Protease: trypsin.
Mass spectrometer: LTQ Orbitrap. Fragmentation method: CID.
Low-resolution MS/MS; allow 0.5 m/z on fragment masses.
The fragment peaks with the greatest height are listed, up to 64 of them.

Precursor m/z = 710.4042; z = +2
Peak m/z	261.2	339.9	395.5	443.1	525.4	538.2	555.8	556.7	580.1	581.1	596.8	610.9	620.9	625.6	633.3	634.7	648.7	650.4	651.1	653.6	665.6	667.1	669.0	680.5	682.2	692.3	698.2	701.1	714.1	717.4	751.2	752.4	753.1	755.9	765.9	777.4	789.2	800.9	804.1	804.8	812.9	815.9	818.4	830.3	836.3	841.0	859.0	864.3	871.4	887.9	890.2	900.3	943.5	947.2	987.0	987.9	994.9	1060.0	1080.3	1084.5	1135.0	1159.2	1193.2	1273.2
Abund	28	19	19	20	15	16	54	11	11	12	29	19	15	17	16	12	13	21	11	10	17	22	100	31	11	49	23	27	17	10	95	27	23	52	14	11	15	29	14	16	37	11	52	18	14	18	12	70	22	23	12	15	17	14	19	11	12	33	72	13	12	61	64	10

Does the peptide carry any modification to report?
Negative.

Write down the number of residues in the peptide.
12 amino acid residues.

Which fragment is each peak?
751.2: y6 | 864.3: y7 +L | 1080.3: y9 +SE | 1193.2: y10 +I | 653.6: y11++ +I | 339.9: b3 +III | 669.0: b6 +SEL | 1159.2: b10 | 538.2: b5-H2O | 651.1: b6-H2O | 701.1: p-H2O++ | 752.4: y6 isotope

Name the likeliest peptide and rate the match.
IIISELPYMVNK
Chance of being right: 99%